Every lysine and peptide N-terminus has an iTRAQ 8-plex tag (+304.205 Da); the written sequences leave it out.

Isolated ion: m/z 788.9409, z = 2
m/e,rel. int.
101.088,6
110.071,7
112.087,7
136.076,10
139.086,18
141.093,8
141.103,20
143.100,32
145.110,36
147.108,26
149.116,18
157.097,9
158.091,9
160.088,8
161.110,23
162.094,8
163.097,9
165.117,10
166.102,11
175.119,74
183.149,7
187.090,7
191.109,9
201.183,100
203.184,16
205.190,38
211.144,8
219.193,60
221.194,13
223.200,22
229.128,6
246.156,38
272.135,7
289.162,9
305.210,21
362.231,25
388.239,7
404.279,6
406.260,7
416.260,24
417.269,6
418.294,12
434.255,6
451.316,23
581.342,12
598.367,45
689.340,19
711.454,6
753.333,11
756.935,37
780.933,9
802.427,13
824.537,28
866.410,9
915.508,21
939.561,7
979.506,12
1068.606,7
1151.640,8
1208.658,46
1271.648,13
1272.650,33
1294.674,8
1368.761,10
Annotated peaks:
Imm-R-NH3	112.087
y1-NH3	158.091
y1	175.119
y2-NH3	272.135
y2	289.162
tag ion	305.210
b1	362.231
y5-NH3	581.342
y5	598.367
b4-CH4SO	689.340
y6	711.454
b4	753.333
precursor-CH4SO++	756.935
b5-CH4SO	802.427
y7	824.537
b6-CH4SO	915.508
y8	939.561
b6	979.506
y9	1068.606
y10-CH4SO	1151.640
Candidate: GM(ox)EDLIPLVNR [90%]
PTMs: oxidation on M2
Chemical formula: C61[13C]7H117N18[15N]O21S
Calculated mass: 1575.8597 Da
Precursor error: +4.8 ppm

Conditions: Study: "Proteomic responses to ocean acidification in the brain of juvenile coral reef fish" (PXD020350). The analysed material came from Acanthochromis polyacanthus. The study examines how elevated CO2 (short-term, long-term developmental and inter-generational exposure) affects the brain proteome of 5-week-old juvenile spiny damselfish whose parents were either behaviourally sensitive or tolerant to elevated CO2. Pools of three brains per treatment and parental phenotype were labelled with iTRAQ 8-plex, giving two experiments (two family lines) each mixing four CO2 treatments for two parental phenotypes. Proteolysis was carried out with trypsin. Tandem mass spectra were obtained on Q Exactive HF.